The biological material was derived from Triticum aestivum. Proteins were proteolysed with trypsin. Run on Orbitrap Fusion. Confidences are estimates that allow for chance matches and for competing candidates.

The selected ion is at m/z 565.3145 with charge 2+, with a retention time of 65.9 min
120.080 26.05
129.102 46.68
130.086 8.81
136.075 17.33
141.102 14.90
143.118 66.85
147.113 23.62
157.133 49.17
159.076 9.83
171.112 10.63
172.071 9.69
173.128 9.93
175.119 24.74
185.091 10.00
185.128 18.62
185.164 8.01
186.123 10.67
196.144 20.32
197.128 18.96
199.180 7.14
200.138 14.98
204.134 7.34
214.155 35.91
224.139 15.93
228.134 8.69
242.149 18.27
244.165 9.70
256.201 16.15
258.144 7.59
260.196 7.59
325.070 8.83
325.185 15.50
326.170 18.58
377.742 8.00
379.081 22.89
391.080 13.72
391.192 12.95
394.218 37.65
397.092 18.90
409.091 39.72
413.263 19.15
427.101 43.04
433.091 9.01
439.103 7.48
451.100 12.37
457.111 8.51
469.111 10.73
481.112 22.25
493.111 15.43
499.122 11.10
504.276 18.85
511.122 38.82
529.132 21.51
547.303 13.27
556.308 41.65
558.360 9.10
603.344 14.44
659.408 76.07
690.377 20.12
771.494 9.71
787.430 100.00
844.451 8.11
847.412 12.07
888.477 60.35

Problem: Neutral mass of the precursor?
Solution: That works out to 1128.614 Da: (m/z − 1.00728) × 2.

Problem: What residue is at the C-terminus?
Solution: Arginine (R)

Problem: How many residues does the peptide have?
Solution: It has 10 residues.

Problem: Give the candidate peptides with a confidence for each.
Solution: QITPSVLSER, 0.99

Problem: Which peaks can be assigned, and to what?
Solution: 787.430 is y7 | 888.477 is y8 | 556.308 is precursor-H2O++ | 394.218 is y7++ | 214.155 is a2 | 175.119 is y1 | 690.377 is y6 | 504.276 is y4 | 326.170 is b3-NH3 | 242.149 is b2 | 224.139 is b2-H2O | 325.185 is b3-H2O | 603.344 is y5 | 391.192 is y3

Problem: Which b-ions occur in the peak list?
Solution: b2.

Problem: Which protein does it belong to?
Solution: CCR4-Not complex component Not N-terminal domain-containing protein (CFC21_020060, A0A9R1E827), residues 210 to 219; it is shared, with other genes numbering 5.

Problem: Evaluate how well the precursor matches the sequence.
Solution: +0.5 ppm, based on a calculated m/z of 565.3142.

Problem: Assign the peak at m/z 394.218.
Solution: The peak at m/z 394.218 belongs to y7++, i.e. the last 7 residues (PSVLSER), charge 2+.